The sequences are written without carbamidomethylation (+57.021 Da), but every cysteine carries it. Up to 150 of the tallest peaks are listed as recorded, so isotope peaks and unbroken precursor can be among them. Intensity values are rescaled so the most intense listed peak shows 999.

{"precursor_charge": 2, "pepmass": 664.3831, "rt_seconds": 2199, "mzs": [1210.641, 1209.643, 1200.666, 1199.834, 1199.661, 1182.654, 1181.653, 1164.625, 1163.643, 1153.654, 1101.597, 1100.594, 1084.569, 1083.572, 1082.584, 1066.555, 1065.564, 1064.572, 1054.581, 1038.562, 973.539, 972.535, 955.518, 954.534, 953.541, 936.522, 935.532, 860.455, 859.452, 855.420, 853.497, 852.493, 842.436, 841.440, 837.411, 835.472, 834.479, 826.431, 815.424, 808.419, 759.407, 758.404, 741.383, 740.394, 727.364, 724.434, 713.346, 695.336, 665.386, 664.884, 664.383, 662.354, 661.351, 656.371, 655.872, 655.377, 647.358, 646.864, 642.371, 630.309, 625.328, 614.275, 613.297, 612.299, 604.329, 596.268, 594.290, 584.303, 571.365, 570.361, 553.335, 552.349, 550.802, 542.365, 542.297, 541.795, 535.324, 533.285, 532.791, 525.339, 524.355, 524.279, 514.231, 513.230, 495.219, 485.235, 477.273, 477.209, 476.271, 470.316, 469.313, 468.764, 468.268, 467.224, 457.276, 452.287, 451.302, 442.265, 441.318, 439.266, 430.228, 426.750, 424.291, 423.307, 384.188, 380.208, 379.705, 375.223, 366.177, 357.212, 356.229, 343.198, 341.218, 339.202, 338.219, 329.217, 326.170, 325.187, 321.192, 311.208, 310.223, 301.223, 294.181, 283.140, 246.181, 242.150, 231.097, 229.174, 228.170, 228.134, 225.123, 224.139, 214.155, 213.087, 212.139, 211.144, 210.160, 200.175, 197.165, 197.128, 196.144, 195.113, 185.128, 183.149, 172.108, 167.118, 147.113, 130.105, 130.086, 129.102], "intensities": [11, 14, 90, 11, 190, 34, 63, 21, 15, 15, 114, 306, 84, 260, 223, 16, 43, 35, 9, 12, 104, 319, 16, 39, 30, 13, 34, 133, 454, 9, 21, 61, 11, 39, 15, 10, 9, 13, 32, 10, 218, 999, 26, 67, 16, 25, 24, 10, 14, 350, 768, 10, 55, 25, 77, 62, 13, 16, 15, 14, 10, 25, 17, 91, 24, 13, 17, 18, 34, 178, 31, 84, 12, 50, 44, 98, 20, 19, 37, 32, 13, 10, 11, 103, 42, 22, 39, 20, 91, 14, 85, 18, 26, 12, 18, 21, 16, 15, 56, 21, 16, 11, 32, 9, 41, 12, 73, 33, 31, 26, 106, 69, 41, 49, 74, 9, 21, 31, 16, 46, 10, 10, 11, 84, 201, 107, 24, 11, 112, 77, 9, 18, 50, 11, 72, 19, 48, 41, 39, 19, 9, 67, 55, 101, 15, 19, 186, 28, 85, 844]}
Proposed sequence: KVQLTPGQTEVK, probability 99%
Mods: none
Chemical formula: C58H102N16O19
Monoisotopic mass: 1326.7507 Da
Error: +0.7 ppm
Backbone bonds with an ion: 11 of 11
Observed mass: 1326.752 Da
Order not fixed by the main ion series: none
Fragment ions: {"147.113": "y1", "246.181": "y2", "375.223": "y3", "476.271": "y4", "604.329": "y5", "661.351": "y6", "758.404": "y7", "379.705": "y7++", "859.452": "y8", "430.228": "y8++", "972.535": "y9", "1100.594": "y10", "550.802": "y10++", "1199.661": "y11", "228.170": "b2", "356.229": "b3", "469.313": "b4", "570.361": "b5", "724.434": "b7", "852.493": "b8", "426.750": "b8++", "953.541": "b9", "1082.584": "b10", "541.795": "b10++", "1181.653": "b11", "129.102": "y1-H2O", "130.086": "y1-NH3", "357.212": "y3-H2O", "740.394": "y7-H2O", "741.383": "y7-NH3", "841.440": "y8-H2O", "1083.572": "y10-NH3", "210.160": "b2-H2O", "211.144": "b2-NH3", "338.219": "b3-H2O", "339.202": "b3-NH3", "451.302": "b4-H2O", "452.287": "b4-NH3", "552.349": "b5-H2O", "553.335": "b5-NH3", "834.479": "b8-H2O", "835.472": "b8-NH3", "935.532": "b9-H2O", "936.522": "b9-NH3", "468.268": "b9-H2O++", "1064.572": "b10-H2O", "1065.564": "b10-NH3", "532.791": "b10-H2O++", "533.285": "b10-NH3++", "1163.643": "b11-H2O", "1164.625": "b11-NH3", "200.175": "a2", "441.318": "a4", "542.365": "a5", "1054.581": "a10", "1153.654": "a11", "655.377": "p-H2O++", "655.872": "p-NH3++", "664.383": "p++", "213.087": "int(TE-H2O)", "214.155": "int(QL-CO)", "228.134": "int(VQ)", "231.097": "int(TE)", "242.150": "int(QL)", "283.140": "int(PGQ)", "325.187": "int(QLT-H2O)", "341.218": "int(VQL)", "343.198": "int(QLT)", "384.188": "int(TPGQ)", "442.265": "int(VQLT)", "513.230": "int(PGQTE)", "612.299": "int(PGQTEV)", "130.105": "y1-H2O isotope", "229.174": "b2 isotope", "380.208": "y7++ isotope", "470.316": "b4 isotope", "477.273": "y4 isotope", "514.231": "int(PGQTE) isotope", "542.297": "b10++ isotope", "571.365": "b5 isotope", "613.297": "int(PGQTEV) isotope", "656.371": "p-NH3++ isotope", "662.354": "y6 isotope", "664.884": "p++ isotope", "665.386": "p++ 2nd isotope", "759.407": "y7 isotope", "842.436": "y8-H2O isotope", "853.497": "b8 isotope", "860.455": "y8 isotope", "973.539": "y9 isotope", "1084.569": "y10-NH3 isotope", "1101.597": "y10 isotope", "1182.654": "b11 isotope", "1200.666": "y11 isotope"}

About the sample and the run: Proteins were subjected to digestion with trypsin. How were the spectra acquired? On Orbitrap Exploris 480, using HCD.